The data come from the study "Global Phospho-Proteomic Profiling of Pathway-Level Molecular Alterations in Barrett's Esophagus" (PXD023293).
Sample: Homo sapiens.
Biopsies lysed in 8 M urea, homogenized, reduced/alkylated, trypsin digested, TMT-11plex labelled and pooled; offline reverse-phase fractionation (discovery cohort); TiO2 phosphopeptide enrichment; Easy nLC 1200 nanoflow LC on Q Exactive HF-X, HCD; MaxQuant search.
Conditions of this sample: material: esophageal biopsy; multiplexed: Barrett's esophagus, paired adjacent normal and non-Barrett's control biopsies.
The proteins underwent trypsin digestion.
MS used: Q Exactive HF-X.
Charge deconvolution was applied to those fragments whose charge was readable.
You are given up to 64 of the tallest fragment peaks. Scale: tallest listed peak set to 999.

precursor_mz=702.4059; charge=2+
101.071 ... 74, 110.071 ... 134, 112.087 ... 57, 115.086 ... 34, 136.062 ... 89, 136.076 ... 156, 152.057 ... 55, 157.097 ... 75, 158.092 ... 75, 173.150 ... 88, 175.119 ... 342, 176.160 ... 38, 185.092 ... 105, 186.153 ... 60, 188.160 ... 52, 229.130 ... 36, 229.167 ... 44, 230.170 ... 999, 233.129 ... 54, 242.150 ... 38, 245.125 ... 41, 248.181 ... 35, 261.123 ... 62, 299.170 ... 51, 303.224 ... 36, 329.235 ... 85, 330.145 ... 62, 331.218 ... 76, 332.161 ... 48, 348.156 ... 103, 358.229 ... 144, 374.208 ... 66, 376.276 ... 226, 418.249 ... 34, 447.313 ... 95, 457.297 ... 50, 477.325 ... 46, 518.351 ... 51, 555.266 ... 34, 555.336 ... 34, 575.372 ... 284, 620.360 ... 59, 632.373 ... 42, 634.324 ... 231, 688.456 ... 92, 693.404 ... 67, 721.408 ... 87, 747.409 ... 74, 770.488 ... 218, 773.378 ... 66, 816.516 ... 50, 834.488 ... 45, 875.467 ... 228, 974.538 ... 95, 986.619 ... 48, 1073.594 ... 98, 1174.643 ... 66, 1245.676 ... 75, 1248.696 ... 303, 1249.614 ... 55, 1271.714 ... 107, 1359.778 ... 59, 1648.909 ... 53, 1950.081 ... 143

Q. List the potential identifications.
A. {"(tmt)-TSTDLQVLAAR": 0.99}

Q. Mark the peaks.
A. 175.119 is y1, 770.488 is y7, 1073.594 is y10, 331.218 is b1, 418.249 is b2, 634.324 is b4, 747.409 is b5, 875.467 is b6, 974.538 is b7, 158.092 is y1-NH3, 229.130 is y2-NH3, 303.224 is a1, 693.404 is precursor-H2O^2, 101.071 is Q immonium, 112.087 is R-NH3 immonium, 230.170 is cleaved tag

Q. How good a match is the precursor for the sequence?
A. -0.7 ppm, based on a calculated m/z of 702.4064.

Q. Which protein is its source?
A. 5'-3' exonuclease PLD4 (PLD4, Q96BZ4), residues 186 to 196.

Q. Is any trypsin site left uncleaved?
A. Missed cleavages: none.

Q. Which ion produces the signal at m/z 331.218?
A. m/z: 331.218 | Ion: b1 | Description: the first residue (T), charge 1+